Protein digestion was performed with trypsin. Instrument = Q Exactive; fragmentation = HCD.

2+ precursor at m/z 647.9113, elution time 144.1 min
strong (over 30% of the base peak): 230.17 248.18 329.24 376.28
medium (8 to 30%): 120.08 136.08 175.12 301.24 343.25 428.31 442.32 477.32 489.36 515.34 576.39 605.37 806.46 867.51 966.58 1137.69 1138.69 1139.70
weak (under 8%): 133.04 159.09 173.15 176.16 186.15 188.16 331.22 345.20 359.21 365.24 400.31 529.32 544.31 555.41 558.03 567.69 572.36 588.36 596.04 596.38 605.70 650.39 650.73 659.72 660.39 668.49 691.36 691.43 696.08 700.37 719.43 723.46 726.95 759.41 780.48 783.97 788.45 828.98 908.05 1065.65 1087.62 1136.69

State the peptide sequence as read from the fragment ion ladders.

A neutral mass of 1293.808 Da follows from the precursor at m/z 647.9113 with charge 2+.

y ions, from the C-terminus, starting at water plus a proton (19.018):
y1 376.28: +357.26 = K(+229.16)
y2 489.36: +113.08 = L/I
y3 576.39: +87.03 = S
y4 723.46: +147.07 = F
y5 780.48: +57.02 = G
y6 867.51: +87.03 = S
y7 966.58: +99.07 = V
MH+ exceeds the last y ion by 328.24, corresponding to V with the terminal +229.16

b ladder, read from the N-terminal end, beginning with a proton (1.007):
b1 329.24: +328.23 = V with the terminal +229.16
b2 428.31: +99.07 = V
b3 515.34: +87.03 = S
b4 572.36: +57.02 = G
b5 719.43: +147.07 = F
b6 806.46: +87.03 = S
Remaining mass between the last b ion and MH+ - H2O: 470.34 = a gap that may be K(+229.16) + L/I (this step gives no order)

It matches [TMT6plex]-VVSGFSLK[TMT6plex], which is 1293.806 Da by calculation. These steps cannot tell L from I.

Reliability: 99%
Peak assignments: 120.08: immonium F | 230.17: tag ion | 301.24: a1 | 329.24: b1 | 376.28: y1 | 400.31: a2 | 428.31: b2 | 489.36: y2 | 515.34: b3 | 572.36: b4 | 576.39: y3 | 691.43: a5 | 719.43: b5 | 723.46: y4 | 780.48: y5 | 788.45: b6-H2O | 806.46: b6 | 867.51: y6 | 966.58: y7